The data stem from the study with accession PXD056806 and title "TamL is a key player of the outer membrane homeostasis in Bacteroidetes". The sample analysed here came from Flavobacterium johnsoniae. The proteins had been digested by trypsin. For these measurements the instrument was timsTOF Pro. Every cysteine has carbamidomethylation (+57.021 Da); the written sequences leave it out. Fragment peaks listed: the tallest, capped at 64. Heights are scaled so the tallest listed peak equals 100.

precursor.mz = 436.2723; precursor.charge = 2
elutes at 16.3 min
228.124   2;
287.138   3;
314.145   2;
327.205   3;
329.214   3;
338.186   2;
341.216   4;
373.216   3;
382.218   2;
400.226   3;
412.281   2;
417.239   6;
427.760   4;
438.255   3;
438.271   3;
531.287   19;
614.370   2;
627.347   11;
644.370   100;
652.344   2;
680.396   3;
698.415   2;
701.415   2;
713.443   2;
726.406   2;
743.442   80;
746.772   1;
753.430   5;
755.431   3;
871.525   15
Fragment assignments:
417.24  y3 +LER
531.29  y4 +N
644.37  y5 +I
743.44  y6 +V
287.14  y2-NH3
400.23  y3-NH3
627.35  y5-NH3
726.41  y6-NH3
438.27  b4-NH3
680.40  b6-NH3
427.76  parent-NH3^2
327.21  VIN internal
341.22  INL internal
Peptide candidates:
  KVINLER, probability 99%
Modifications: none | Chemical formula: C38H70N12O11 | Precursor mass error: +1.5 ppm | Observed mass: 870.530 Da | Order not fixed by the main ion series: L5-R7